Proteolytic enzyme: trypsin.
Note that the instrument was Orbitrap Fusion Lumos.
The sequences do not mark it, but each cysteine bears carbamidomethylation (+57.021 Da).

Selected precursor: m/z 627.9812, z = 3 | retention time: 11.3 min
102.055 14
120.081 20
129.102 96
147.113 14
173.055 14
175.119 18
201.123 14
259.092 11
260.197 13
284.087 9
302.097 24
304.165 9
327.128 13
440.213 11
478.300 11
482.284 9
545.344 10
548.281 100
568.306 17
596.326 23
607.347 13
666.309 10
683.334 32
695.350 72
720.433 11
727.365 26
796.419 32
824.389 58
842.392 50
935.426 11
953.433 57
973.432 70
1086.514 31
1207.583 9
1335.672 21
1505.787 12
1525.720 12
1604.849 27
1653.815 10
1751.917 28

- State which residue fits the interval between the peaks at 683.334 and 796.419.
  The gap amounts to 113.085; the matching residue is leucine or isoleucine (L/I) at residue mass 113.084.

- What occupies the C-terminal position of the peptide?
  It is arginine (R).

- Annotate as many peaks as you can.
  175.119 -> y1, 482.284 -> y4, 596.326 -> y5, 727.365 -> y6, 842.392 -> y7, 973.432 -> y8, 1086.514 -> y9, 1525.720 -> y13, 1653.815 -> y14, 683.334 -> b6, 796.419 -> b7, 824.389 -> y7-18, 666.309 -> b6-17, 201.123 -> a2, 327.128 -> internal-PDN, 440.213 -> internal-PDNI

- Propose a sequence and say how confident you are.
  DIKPDNILMDMNGHIR
Match confidence: 99%
Further peaks fit a co-eluting peptide: DGEEEFPFER, charge 2, m/z 627.77; its peaks: 173.055 -> b2, 302.097 -> b3, 548.281 -> y4, 695.350 -> y5, 953.433 -> y7